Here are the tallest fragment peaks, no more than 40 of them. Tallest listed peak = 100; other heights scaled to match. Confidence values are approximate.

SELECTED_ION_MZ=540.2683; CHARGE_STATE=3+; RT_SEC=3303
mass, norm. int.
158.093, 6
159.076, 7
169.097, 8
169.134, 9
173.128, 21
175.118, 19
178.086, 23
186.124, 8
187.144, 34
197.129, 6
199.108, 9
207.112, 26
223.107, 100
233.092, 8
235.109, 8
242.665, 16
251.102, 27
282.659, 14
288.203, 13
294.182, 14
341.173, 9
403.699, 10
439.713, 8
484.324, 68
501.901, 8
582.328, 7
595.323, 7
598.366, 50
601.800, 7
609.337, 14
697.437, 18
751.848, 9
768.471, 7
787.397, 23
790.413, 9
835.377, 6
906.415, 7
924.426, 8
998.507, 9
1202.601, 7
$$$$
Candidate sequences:
1) TIPEC(cam)EVEFRPGGK (60%)
2) another sequence or form (40%)
Observed mass: 1617.783 Da
Peak labels:
- 790.413: y7
- 186.124: y2-H2O
- 197.129: b2-H2O
- 294.182: b3-H2O
- 187.144: a2

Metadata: The sample under study is from Cupriavidus metallidurans CH34. Experimental condition: medium: Tris-buffered mineral salt medium with sodium gluconate. Enzyme: trypsin. Fragmentation: HCD; instrument: Orbitrap Exploris 480.